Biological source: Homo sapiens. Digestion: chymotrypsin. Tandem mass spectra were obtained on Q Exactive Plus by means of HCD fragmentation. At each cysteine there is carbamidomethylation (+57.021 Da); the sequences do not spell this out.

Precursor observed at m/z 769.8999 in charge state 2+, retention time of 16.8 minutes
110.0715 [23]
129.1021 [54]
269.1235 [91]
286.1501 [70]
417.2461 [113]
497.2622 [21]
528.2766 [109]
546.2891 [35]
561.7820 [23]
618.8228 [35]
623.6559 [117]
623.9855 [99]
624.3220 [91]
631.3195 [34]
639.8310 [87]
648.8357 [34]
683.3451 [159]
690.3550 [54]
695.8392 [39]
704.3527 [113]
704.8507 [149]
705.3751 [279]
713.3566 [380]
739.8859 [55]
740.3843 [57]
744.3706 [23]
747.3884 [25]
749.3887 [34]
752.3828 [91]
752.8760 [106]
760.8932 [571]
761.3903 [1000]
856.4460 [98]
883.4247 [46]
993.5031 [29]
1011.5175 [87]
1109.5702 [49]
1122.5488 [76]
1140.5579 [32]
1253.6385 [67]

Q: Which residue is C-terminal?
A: Leucine or isoleucine (L/I)

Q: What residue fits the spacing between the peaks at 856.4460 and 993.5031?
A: The gap is 137.0571, which matches histidine (H), residue mass 137.0589.

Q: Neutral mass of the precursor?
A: The value is 1537.785 Da, the product of (m/z − 1.00728) and 2.

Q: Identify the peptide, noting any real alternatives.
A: ERLEKAEHEREL
Assignment confidence: near certain

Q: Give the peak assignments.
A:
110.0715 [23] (immonium H)
129.1021 [54] (unknown)
269.1235 [91] (b2-NH3)
286.1501 [70] (b2)
417.2461 [113] (y3)
497.2622 [21] (b8 2+)
528.2766 [109] (b4)
546.2891 [35] (y4)
561.7820 [23] (b9 2+)
618.8228 [35] (y10-NH3 2+)
623.6559 [117] (unknown)
623.9855 [99] (unknown)
624.3220 [91] (unknown)
631.3195 [34] (b10-NH3 2+)
639.8310 [87] (b10 2+)
648.8357 [34] (unknown)
683.3451 [159] (y5)
690.3550 [54] (unknown)
695.8392 [39] (b11-NH3 2+)
704.3527 [113] (b11 2+)
704.8507 [149] (b11 2+ isotope)
705.3751 [279] (y11 2+)
713.3566 [380] (unknown)
739.8859 [55] (unknown)
740.3843 [57] (unknown)
744.3706 [23] (unknown)
747.3884 [25] (unknown)
749.3887 [34] (unknown)
752.3828 [91] (unknown)
752.8760 [106] (unknown)
760.8932 [571] (precursor-H2O 2+)
761.3903 [1000] (precursor-NH3 2+)
856.4460 [98] (b7)
883.4247 [46] (y7)
993.5031 [29] (b8)
1011.5175 [87] (y8)
1109.5702 [49] (unknown)
1122.5488 [76] (b9)
1140.5579 [32] (y9)
1253.6385 [67] (y10)

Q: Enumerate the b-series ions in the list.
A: b2, b4, b7, b8, b9, b10 and b11.